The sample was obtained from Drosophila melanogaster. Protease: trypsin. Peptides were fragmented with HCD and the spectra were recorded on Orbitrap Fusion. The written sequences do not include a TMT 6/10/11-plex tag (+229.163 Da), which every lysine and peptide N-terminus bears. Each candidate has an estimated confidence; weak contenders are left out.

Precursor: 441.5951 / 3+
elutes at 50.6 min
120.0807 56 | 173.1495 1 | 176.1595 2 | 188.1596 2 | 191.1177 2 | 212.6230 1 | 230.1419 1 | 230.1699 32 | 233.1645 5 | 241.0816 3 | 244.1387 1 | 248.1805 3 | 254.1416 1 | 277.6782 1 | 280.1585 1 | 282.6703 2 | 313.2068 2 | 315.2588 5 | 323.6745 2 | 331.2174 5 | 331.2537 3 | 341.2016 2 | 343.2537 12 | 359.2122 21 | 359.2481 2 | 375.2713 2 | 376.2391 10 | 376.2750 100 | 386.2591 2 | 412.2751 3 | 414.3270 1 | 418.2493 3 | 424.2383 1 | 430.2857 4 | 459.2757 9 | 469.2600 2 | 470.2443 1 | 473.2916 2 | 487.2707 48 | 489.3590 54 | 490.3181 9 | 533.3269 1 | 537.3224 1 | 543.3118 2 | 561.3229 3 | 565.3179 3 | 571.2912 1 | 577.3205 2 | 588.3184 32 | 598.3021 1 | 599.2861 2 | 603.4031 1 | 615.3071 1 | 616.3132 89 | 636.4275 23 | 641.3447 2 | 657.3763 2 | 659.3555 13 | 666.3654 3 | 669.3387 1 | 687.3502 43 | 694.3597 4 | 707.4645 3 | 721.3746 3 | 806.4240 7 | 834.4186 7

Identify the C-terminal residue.
Lysine, symbol K.

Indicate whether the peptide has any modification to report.
No, nothing to report.

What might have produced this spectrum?
- EQEAFIK (0.99)

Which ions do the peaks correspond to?
y1 (376.2750); b3 (616.3132); imm. F (120.0807); y2 (489.3590); b2 (487.2707); b4 (687.3502); cleaved tag (230.1699); a3 (588.3184); y3 (636.4275); b1 (359.2122); a4 (659.3555); a2 (459.2757); b5 (834.4186); a5 (806.4240); a1 (331.2174); y4 (707.4645); y1-NH3 (359.2481); b3-NH3 (599.2861); b2-H2O (469.2600); b4-H2O (669.3387); b2-NH3 (470.2443); b3-H2O (598.3021)

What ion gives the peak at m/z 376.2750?
m/z 376.2750 = y1; the last residue (K), charge 1+.

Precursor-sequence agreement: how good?
Expected m/z 441.5955; deviation -1.0 ppm.

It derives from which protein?
Synapse-associated protein of 47 kDa (Sap47, Q960T2), residues 246 to 252.

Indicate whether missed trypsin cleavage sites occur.
None present.